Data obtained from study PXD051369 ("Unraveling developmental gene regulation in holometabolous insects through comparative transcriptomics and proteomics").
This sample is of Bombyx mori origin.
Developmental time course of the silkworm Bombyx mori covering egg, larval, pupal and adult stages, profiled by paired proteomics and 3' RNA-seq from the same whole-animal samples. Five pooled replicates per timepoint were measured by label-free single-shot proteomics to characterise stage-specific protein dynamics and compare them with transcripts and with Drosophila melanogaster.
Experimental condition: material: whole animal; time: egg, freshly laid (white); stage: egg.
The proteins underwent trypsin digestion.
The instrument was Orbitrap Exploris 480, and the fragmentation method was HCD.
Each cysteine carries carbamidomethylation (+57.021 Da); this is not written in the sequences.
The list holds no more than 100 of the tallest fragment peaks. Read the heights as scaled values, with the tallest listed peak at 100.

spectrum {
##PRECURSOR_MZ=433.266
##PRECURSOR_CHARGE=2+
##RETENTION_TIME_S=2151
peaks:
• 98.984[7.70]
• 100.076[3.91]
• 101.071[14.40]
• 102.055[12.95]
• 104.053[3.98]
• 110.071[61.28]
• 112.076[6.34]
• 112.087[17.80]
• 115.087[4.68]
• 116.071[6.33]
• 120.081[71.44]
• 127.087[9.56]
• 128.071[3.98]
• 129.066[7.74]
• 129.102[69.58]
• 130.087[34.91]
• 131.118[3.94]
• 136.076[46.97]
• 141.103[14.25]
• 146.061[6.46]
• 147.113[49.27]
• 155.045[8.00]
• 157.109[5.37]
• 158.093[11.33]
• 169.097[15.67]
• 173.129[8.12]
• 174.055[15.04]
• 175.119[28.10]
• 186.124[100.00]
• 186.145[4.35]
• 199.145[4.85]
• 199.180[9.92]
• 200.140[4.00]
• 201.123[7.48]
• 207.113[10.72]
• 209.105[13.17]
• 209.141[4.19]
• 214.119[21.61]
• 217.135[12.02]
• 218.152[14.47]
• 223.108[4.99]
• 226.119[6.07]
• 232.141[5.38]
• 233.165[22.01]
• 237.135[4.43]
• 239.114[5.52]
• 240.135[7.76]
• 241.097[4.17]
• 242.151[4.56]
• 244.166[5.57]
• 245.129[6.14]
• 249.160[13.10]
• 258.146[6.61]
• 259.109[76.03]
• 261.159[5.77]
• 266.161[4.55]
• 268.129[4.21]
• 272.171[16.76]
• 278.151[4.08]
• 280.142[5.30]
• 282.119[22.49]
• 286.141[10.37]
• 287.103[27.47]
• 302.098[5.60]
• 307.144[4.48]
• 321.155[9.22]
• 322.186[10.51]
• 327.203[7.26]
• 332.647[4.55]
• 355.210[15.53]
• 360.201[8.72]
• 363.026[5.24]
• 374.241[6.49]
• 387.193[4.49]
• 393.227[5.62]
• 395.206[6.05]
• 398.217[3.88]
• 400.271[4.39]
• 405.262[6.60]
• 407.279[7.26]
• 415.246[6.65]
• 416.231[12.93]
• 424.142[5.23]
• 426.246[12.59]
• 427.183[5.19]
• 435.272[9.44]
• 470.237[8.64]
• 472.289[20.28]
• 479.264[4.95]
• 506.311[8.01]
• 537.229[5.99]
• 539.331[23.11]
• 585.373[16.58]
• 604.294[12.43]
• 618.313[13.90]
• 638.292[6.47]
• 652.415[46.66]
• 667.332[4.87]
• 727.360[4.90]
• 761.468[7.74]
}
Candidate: NVLLAHAK
Conf.: weak
Other candidates: NVLIAHAK (weak)
These differ only by I and L, which have the same mass.
Observed mass: 864.517 Da
Fragment ions, taking the likeliest candidate:
| m/z | ion |
|---|---|
| 147.11 | y1 |
| 218.15 | y2 |
| 355.21 | y3 |
| 426.25 | y4 |
| 539.33 | y5 |
| 652.42 | y6 |
| 214.12 | b2 |
| 327.20 | b3 |
| 129.10 | y1-H2O |
| 130.09 | y1-NH3 |
| 200.14 | y2-H2O |
| 201.12 | y2-NH3 |
| 186.12 | a2 |
| 280.14 | internal AHA |
| 322.19 | internal LAH |
| 393.23 | internal LAHA |
| 435.27 | internal LLAH |
| 110.07 | imm. H |